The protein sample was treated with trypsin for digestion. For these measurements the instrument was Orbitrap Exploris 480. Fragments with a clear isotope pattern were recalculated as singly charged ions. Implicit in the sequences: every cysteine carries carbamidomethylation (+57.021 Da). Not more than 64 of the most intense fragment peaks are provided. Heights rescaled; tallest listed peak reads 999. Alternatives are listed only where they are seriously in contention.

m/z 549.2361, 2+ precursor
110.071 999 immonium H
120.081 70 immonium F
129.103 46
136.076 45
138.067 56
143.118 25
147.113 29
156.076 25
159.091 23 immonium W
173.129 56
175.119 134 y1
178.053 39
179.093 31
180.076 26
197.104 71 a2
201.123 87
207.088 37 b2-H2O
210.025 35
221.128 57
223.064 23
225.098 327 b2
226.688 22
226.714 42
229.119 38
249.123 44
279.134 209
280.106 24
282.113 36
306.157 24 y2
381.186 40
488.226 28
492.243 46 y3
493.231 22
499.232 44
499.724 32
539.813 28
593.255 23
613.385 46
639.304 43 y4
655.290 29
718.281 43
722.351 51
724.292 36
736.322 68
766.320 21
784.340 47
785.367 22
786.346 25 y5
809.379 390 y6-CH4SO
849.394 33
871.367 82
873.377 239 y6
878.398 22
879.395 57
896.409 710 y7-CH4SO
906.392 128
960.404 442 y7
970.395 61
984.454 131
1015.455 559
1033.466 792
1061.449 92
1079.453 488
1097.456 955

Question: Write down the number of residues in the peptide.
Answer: Its length is 8 residues.

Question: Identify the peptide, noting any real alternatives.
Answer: HSSM[Oxidation]FWMR
Confidence: 0.99

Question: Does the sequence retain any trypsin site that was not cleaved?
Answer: None present.